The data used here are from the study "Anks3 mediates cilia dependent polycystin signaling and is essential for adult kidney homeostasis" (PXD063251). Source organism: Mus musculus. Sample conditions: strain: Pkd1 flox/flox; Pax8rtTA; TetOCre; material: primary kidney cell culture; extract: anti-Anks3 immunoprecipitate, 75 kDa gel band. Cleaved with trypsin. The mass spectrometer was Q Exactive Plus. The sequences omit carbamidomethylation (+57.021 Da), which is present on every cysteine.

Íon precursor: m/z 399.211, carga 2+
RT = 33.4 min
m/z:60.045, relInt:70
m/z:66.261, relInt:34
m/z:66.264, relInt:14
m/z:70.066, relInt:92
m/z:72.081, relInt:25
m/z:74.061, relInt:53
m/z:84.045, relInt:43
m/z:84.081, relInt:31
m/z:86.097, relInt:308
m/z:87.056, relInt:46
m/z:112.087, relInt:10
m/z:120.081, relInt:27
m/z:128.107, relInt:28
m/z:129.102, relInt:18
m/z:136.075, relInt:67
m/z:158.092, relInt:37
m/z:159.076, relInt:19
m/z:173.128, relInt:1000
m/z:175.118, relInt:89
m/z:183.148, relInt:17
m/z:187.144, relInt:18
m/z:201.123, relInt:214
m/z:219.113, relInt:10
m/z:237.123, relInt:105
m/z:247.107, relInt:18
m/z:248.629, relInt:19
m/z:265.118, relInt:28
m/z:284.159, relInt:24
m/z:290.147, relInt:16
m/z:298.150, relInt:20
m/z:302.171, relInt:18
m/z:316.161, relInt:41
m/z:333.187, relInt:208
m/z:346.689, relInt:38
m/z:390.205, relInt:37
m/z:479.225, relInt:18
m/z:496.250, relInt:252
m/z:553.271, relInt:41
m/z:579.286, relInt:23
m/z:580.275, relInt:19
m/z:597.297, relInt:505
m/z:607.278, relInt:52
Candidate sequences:
- SLTYGTR (98%)
Modifications: none
Monoisotopic mass: 796.4079 Da
Cleavages seen: 4 of 6
Protein: X-ray repair cross-complementing protein 6 (Xrcc6, P23475)
Organism: Mus musculus
Observed mass: 796.407 Da
Order taken from the database: S1-L2, G5-T6
Assignments:
60.045: a1
74.061: T immonium
86.097: L/I immonium
112.087: R-NH3 immonium
136.075: Y immonium
158.092: y1-NH3
159.076: internal GT
173.128: a2
175.118: y1
201.123: b2
237.123: internal TY-CO
247.107: internal TY-H2O
248.629: y4++
265.118: internal TY
284.159: b3-H2O
290.147: y5-H2O++
302.171: b3
316.161: y3-NH3
333.187: y3
346.689: y6-H2O++
390.205: precursor-H2O++
479.225: y4-NH3
496.250: y4
579.286: y5-H2O
580.275: y5-NH3
597.297: y5